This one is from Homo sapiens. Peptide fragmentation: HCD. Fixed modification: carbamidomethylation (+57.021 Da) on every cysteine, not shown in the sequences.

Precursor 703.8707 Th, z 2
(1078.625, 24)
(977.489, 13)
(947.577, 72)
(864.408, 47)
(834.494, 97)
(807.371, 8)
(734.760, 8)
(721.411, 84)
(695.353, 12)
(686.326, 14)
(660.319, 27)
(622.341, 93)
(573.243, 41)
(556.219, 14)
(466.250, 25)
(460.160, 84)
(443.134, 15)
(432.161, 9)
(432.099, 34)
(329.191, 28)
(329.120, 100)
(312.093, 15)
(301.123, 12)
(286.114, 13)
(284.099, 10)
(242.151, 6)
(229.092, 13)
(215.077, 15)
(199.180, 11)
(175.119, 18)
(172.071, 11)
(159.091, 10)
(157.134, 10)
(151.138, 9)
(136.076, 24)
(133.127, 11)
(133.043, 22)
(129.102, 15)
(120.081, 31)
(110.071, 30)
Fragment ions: b3+ at 329.120, y8+ at 834.494, y6+ at 622.341, y7+ at 721.411, b4+ at 460.160, y9+ at 947.577, b5+ at 573.243, H immonium at 110.071, y3+ at 329.191, y4+ at 466.250, y10+ at 1078.625, y1+ at 175.119, b3-NH3+ at 312.093, b2+ at 215.077, b4-NH3+ at 443.134, b5-NH3+ at 556.219, b6+ at 686.326, NN internal at 229.092, precursor-NH3++ at 695.353, a3+ at 301.123
Suggested sequence: [Carbamyl]-GNNMLLVGVHGPR 99%
Modifications: carbamylation on the N-terminus; Elemental formula: C59H99N21O17S; Precursor error: +1.4 ppm; Intensity explained: 71%; Bonds covered: 9 of 12; Species: Homo sapiens; Order taken from the database: G1-N2, G8-V9, G11-P12